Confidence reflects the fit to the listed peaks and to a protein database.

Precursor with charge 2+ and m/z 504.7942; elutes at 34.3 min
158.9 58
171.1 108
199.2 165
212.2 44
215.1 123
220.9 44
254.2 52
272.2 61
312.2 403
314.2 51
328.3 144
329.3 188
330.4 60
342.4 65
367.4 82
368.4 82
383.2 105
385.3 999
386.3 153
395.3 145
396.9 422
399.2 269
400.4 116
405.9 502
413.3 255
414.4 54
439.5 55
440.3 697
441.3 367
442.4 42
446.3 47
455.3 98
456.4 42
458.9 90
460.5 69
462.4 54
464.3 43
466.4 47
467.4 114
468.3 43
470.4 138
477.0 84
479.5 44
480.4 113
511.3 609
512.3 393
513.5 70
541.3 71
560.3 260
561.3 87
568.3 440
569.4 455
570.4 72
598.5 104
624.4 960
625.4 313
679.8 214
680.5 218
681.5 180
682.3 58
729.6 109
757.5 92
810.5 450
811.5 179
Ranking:
#1 VVE[Carbamidomethyl]IAPAPR: 0.55
Precursor neutral mass: 1007.574 Da
Marked peaks:
- a2, 171.1
- b2, 199.2
- y4^2, 220.9
- y2-H2O, 254.2
- y2, 272.2
- b3, 385.3
- b3 iso1, 386.3
- y7^2, 405.9
- y4, 440.3
- y8^2, 455.3
- b4-H2O, 480.4
- y5, 511.3
- b5, 569.4
- b5 iso1, 570.4
- y6, 624.4
- y6 iso1, 625.4
- y7, 810.5
- y7 iso1, 811.5

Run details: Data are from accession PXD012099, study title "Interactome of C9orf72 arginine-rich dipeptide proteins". The sample was sourced from Drosophila melanogaster. Tandem affinity purification (protein G/streptavidin GSTAP tag, TEV cleavage) of dipeptide proteins from fly heads; trypsin digestion; C8 tip cleanup; nanoLC C18 90 min gradient; LTQ Orbitrap Velos top-15 DDA with CID; Mascot search. Sample details: material: brain (adult neurons); genotype: elavGS-driven polyGR (90-100 repeats) with GSTAP tag; treatment: bait: polyGR; extract: tandem affinity purification (GSTAP). Enzyme used for proteolysis: trypsin. Note that the data were acquired on LTQ Orbitrap Velos with CID fragmentation. Fragment masses are of low resolution, good to about 0.5 m/z.